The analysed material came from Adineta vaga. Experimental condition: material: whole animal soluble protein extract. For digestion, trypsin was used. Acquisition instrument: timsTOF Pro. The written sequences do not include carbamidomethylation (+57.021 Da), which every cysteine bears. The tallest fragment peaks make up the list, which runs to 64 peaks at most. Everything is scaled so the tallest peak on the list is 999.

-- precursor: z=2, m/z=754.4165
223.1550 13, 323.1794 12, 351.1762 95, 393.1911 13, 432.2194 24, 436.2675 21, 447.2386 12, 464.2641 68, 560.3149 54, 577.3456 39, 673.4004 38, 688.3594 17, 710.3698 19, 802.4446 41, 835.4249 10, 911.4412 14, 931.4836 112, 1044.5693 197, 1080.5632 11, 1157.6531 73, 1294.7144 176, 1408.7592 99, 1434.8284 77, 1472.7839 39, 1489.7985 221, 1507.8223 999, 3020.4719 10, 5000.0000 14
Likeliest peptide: VHNLIEELKQER
Match confidence: probable, 95%
Error: +2.0 ppm
Explained intensity: 75%
Bonds covered: 8 of 11
Precursor neutral mass: 1506.818 Da
Residues whose order the peaks leave open: H2-N3, Q10-R12
Peak assignments:
223.1550 13 "?", 323.1794 12 "a3", 351.1762 95 "b3", 393.1911 13 "?", 432.2194 24 "y3", 436.2675 21 "a4", 447.2386 12 "b4-NH3", 464.2641 68 "b4", 560.3149 54 "y4", 577.3456 39 "b5", 673.4004 38 "y5", 688.3594 17 "?", 710.3698 19 "?", 802.4446 41 "y6", 835.4249 10 "b7", 911.4412 14 "?", 931.4836 112 "y7", 1044.5693 197 "y8", 1080.5632 11 "?", 1157.6531 73 "y9", 1294.7144 176 "?", 1408.7592 99 "y11", 1434.8284 77 "?", 1472.7839 39 "?", 1489.7985 221 "?", 1507.8223 999 "precursor", 3020.4719 10 "?", 5000.0000 14 "?"